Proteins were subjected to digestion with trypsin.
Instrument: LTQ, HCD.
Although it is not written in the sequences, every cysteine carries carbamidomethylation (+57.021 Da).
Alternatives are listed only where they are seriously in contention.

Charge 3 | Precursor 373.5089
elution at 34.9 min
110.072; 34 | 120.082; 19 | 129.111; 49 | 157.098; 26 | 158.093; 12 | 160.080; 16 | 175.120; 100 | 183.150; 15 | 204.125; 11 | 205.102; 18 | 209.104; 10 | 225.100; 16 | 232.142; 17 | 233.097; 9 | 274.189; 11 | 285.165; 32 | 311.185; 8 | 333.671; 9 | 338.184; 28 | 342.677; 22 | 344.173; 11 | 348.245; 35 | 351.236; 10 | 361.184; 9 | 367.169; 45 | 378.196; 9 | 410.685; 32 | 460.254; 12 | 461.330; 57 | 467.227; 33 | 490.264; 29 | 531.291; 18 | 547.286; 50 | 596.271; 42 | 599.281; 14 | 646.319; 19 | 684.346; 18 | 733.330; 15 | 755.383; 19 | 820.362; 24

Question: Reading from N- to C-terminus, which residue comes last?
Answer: R = arginine.

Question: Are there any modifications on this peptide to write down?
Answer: None to report.

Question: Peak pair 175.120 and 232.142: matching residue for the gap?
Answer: The residue mass of glycine (G) is 57.021, which matches the gap of 57.022.

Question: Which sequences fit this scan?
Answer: MTMAHSVEGR (99%)

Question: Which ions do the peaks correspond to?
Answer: 175.120 (y1), 232.142 (y2), 361.184 (y3), 460.254 (y4), 547.286 (y5), 684.346 (y6), 342.677 (y6++), 755.383 (y7), 378.196 (y7++), 233.097 (b2), 158.093 (y1-NH3), 333.671 (y6-H2O++), 205.102 (a2), 110.072 (Imm-H)
Probable co-eluting peptide: SPLSHEEYR (3+), giving 338.184 (y2), 467.227 (y3), 596.271 (y4), 733.330 (y5), 820.362 (y6)